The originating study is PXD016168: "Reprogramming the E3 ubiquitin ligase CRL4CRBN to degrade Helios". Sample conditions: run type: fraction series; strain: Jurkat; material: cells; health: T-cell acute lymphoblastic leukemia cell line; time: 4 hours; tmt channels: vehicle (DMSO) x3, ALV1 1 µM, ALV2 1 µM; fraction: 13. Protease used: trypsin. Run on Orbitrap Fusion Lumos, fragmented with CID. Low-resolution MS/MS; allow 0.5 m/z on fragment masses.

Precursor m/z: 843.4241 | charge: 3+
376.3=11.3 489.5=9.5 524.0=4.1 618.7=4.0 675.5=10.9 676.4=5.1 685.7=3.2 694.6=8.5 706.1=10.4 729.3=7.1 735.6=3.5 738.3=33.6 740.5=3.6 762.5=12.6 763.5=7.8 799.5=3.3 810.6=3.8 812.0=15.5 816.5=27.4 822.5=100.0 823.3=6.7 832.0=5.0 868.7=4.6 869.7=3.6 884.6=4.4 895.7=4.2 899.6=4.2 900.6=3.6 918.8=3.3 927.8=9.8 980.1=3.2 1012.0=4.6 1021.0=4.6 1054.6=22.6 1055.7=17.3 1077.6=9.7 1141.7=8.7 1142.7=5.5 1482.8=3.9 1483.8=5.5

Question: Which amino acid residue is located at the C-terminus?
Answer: Residue: lysine (K).

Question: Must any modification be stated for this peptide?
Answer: Yes. Present: a TMT 6/10/11-plex tag on the N-terminus, oxidation on M12 and a TMT 6/10/11-plex tag on K17.

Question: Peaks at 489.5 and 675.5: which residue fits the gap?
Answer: The match is tryptophan (W): gap 186.0, residue mass 186.1.

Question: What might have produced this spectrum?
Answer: [+229.1629]-TFYVQADSPEDM[+15.9949]HSWIK[+229.1629]
Reliability: 99%

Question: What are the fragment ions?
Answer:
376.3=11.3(y1) 489.5=9.5(y2) 524.0=4.1(y6++) 618.7=4.0(?) 675.5=10.9(y3) 676.4=5.1(y3 13C) 685.7=3.2(?) 694.6=8.5(y9++) 706.1=10.4(?) 729.3=7.1(?) 735.6=3.5(?) 738.3=33.6(y10++) 740.5=3.6(b4) 762.5=12.6(y4) 763.5=7.8(y4 13C) 799.5=3.3(?) 810.6=3.8(?) 812.0=15.5(?) 816.5=27.4(?) 822.5=100.0(?) 823.3=6.7(?) 832.0=5.0(?) 868.7=4.6(b5) 869.7=3.6(?) 884.6=4.4(?) 895.7=4.2(?) 899.6=4.2(y5) 900.6=3.6(?) 918.8=3.3(?) 927.8=9.8(b14++) 980.1=3.2(?) 1012.0=4.6(?) 1021.0=4.6(?) 1054.6=22.6(b7) 1055.7=17.3(b7 13C) 1077.6=9.7(?) 1141.7=8.7(b8) 1142.7=5.5(b8 13C) 1482.8=3.9(b11) 1483.8=5.5(?)

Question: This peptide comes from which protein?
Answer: Pleckstrin homology domain-containing family A member 2 (PLEKHA2, Q9HB19), residues 275 to 291.

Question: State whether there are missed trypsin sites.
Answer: Zero missed sites.

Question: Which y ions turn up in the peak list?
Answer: y1, y2, y3, y4, y5, y6, y9 and y10.